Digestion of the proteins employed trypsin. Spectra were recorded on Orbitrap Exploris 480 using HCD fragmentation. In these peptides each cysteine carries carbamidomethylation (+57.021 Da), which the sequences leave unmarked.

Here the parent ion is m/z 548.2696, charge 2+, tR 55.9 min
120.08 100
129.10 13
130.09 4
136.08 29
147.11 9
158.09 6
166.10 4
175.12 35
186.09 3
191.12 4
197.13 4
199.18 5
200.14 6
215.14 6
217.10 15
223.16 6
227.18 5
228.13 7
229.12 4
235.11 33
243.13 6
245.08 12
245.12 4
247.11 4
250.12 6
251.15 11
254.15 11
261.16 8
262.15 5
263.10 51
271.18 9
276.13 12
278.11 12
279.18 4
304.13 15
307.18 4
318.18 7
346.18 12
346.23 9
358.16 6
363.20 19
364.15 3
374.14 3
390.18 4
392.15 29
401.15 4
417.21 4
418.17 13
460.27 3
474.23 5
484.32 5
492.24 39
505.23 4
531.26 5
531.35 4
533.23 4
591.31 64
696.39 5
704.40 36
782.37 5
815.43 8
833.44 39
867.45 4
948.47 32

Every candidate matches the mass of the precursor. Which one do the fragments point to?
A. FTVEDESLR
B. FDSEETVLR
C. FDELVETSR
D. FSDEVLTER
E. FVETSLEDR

C, FDELVETSR. Matched b and y ions per candidate: 2 for A, 4 for B, 11 for C, 3 for D and 2 for E.

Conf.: very strong
Identified fragments: 175.12 is y1, 262.15 is y2, 363.20 is y3, 492.24 is y4, 591.31 is y5, 704.40 is y6, 833.44 is y7, 948.47 is y8, 263.10 is b2, 392.15 is b3, 505.23 is b4, 158.09 is y1-NH3, 245.12 is y2-NH3, 474.23 is y4-H2O, 815.43 is y7-H2O, 374.14 is b3-H2O, 235.11 is a2, 364.15 is a3, 215.14 is int EL-CO, 243.13 is int EL, 245.08 is int DE, 120.08 is imm(F)